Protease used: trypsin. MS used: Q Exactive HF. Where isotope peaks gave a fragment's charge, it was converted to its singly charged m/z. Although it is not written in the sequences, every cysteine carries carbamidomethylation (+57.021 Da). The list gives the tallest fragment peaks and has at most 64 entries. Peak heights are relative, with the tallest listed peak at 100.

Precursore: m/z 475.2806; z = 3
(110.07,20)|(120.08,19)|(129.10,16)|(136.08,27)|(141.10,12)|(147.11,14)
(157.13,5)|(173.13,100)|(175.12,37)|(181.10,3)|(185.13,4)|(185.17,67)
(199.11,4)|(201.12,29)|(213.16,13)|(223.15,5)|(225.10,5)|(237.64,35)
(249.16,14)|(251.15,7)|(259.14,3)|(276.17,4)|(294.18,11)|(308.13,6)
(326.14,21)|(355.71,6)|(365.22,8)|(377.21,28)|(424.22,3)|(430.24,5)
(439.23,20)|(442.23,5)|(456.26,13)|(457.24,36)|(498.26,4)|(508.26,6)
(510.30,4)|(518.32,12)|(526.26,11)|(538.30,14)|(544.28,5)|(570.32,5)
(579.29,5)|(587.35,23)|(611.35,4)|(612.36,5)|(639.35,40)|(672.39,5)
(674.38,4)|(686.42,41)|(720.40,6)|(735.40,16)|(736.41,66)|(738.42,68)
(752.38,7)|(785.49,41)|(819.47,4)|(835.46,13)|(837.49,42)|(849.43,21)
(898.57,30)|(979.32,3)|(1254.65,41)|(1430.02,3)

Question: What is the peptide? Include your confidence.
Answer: SLTSHLVVIPTTR
Confidence in the match: very high

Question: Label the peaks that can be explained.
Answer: 175.12 [y1 +R], 276.17 [y2 +T], 377.21 [y3 +T], 237.64 [y4^2 +P], 587.35 [y5 +I], 294.18 [y5^2], 686.42 [y6 +V], 785.49 [y7 +V], 898.57 [y8 +L], 518.32 [y9^2 +H], 612.36 [y11^2 +TS], 201.12 [b2 +SL], 526.26 [b5 +TSH], 639.35 [b6 +L], 738.42 [b7 +V], 837.49 [b8 +V], 259.14 [y2-NH3], 456.26 [y4-H2O], 457.24 [y4-NH3], 570.32 [y5-NH3], 508.26 [b5-H2O], 720.40 [b7-H2O], 819.47 [b8-H2O], 173.13 [a2], 181.10 [int PT-H2O], 185.17 [int LV-CO], 199.11 [int PT], 213.16 [int LV], 223.15 [int HL-CO], 225.10 [int SH], 251.15 [int HL], 308.13 [int TSH-H2O], 326.14 [int TSH], 439.23 [int LTSH], 110.07 [Imm-H]

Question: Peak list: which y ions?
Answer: y1, y2, y3, y4, y5, y6, y7, y8, y9 and y11.

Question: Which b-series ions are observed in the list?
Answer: b2, b5, b6, b7 and b8.

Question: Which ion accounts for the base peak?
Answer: At m/z 173.13 the ion is a2, which denotes the first 2 residues (SL), charge 1+, minus CO.

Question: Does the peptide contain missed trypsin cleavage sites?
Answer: Count: 0.